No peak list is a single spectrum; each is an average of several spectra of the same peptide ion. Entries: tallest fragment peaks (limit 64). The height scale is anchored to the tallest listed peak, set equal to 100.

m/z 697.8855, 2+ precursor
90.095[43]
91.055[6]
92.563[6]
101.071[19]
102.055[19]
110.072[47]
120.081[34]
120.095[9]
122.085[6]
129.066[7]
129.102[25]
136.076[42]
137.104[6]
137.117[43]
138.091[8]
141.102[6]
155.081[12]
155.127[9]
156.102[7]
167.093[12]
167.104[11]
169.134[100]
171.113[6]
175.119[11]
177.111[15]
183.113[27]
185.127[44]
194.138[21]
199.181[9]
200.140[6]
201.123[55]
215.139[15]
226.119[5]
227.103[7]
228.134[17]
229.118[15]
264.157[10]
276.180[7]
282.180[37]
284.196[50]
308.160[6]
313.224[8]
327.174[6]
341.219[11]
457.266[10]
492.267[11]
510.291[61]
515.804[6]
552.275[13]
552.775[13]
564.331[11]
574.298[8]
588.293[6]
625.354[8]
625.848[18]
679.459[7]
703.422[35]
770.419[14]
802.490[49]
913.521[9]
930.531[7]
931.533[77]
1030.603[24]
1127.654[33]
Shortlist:
1. EVPVEVK[Carbamidomethyl]PEVR[Carbamidomethyl], probability 40%
2. EVPVE[Carbamidomethyl]VKPEVR[Carbamidomethyl], probability 10%
3. EVPVEVKPE[Carbamidomethyl]VR[Carbamidomethyl], probability 5%
The site of the modification is ambiguous.
Peak annotations (first sequence):
  102.06 a1+
  201.12 a2+
  229.12 b2+
  308.16 b3-H2O+

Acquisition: Sample species: Escherichia coli. The fragments were produced by HCD.